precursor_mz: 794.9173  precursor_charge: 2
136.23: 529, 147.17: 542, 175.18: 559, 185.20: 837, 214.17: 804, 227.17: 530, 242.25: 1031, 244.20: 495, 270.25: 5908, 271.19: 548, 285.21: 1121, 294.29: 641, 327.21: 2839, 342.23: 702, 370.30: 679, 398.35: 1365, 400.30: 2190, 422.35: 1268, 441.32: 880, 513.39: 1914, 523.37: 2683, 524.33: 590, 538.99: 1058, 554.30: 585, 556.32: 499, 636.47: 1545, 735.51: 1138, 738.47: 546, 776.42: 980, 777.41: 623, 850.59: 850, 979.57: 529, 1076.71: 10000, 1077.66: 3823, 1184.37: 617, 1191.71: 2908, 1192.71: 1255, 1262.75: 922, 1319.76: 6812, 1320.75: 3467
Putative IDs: {"LK[+27.9949]GADPEDVITGAFK": "65%", "[+27.9949]-LKGADPEDVITGAFK": "20%"}
These differ only in where the modification sits.
Source protein: Myosin regulatory light chain 11 (MYL11, Q96A32); Position in protein: 91-105; Measured neutral mass: 1587.820 Da
Peak annotations for the leading candidate: y10 (1076.71), y13 (1319.76), b2 (270.25), y10 13C (1077.66), y13 13C (1320.75), y11 (1191.71), b3 (327.21), y5 (523.37), b5 (513.39), y6 (636.47), b4 (398.35), y4 (422.35), y11 13C (1192.71), y7 (735.51), y10++ (538.99), a2 (242.25), y12 (1262.75), y8 (850.59), y2 (294.29), y5 13C (524.33), y14++ (738.47), y1 (147.17), y9 (979.57)

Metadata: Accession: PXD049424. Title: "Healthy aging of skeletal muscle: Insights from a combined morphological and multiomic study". Origin (species): Homo sapiens. Recorded for this sample: material: skeletal muscle biopsy; clinical group: healthy (no neuromuscular disorder); extract: whole tissue protein lysate, tryptic digest. Digestion: trypsin. The instrument in this experiment was Orbitrap Fusion Lumos; ions were fragmented by HCD. Fragments were measured at unit resolution, so match them within 0.5 m/z.